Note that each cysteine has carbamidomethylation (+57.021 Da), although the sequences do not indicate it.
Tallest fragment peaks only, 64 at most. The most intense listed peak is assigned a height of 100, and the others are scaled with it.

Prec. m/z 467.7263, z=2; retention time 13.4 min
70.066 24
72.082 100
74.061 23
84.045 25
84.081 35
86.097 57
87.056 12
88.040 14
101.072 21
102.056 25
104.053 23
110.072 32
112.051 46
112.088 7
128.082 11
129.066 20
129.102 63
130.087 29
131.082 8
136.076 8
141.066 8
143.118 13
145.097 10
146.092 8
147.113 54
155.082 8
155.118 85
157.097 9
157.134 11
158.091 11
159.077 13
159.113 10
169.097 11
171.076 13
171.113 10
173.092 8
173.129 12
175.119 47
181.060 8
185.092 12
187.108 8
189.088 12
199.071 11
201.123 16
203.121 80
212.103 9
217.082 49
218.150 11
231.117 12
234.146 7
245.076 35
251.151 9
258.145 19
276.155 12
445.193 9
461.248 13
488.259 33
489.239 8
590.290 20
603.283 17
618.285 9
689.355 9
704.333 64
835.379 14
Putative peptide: VMTDNAQR (0.99)
Error: +4.5 ppm
Bond coverage: 5 of 7
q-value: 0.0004
From protein: DnaJ homolog subfamily B member 13 (dnj-13, Q20774)
Protein's organism: Caenorhabditis elegans
Neutral mass: 933.438 Da
Fragment annotation: 175.119: y1+; 488.259: y4+; 603.283: y5+; 704.333: y6+; 835.379: y7+; 231.117: b2+; 158.091: y1-NH3+; 203.121: a2+; 72.082: Imm-V; 74.061: Imm-T; 84.045: Imm-Q-NH3; 87.056: Imm-N; 88.040: Imm-D; 101.072: Imm-Q; 104.053: Imm-M; 112.088: Imm-R-NH3

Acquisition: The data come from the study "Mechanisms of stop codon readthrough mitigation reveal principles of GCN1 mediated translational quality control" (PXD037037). Organisms in this study: Caenorhabditis elegans and Homo sapiens. Proteins were digested with trypsin. Instrument: Q Exactive HF (fragmentation by HCD).